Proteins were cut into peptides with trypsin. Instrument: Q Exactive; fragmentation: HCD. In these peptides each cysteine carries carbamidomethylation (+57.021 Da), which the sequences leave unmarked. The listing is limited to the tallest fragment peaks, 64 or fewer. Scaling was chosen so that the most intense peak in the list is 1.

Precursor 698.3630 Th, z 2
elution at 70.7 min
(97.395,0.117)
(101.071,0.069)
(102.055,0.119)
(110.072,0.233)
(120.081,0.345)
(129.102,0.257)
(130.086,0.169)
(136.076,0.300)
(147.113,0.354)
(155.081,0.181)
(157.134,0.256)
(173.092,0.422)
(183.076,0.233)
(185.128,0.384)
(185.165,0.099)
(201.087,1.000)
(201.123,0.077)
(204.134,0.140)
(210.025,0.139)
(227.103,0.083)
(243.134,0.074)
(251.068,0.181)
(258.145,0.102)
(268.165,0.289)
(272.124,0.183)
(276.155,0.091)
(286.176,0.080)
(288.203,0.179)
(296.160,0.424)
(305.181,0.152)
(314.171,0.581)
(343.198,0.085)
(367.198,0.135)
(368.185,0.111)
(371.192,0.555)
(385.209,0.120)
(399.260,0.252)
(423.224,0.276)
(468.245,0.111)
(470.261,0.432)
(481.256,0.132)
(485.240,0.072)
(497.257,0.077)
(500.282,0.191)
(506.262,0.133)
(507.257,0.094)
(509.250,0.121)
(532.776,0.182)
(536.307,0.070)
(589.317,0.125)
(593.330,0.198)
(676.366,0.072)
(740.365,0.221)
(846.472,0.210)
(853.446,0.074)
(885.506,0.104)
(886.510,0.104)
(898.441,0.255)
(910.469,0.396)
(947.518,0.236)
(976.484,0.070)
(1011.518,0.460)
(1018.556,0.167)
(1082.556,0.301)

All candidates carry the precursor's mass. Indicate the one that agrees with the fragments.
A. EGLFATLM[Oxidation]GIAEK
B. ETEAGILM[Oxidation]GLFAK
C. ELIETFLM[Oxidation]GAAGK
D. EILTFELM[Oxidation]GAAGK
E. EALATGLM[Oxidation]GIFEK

E - EALATGLM[Oxidation]GIFEK. Count the b and y ions that match: 2 for A, 1 for B, 4 for C, 4 for D and 14 for E.

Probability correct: 0.99
Assignments: 201.087 is b2; 314.171 is b3; 1011.518 is y9; 296.160 is b3-H2O; 173.092 is a2; 910.469 is y8; 185.128 is internal-AL; 147.113 is y1; 120.081 is imm(F); 1082.556 is y10; 423.224 is y3; 129.102 is y1-H2O; 157.134 is internal-AL-CO; 947.518 is y9-CH4SO; 183.076 is b2-H2O; 740.365 is y6; 846.472 is y8-CH4SO; 593.330 is y5; 532.776 is y10-H2O++; 130.086 is y1-NH3; 1018.556 is y10-CH4SO; 367.198 is b4-H2O; 506.262 is y9++; 589.317 is y11-H2O++; 385.209 is b4; 102.055 is a1; 468.245 is b5-H2O; 258.145 is y2-H2O; 276.155 is y2; 343.198 is internal-LATG; 286.176 is a3; 497.257 is y9-H2O++; 853.446 is y7; 676.366 is y6-CH4SO; 536.307 is y4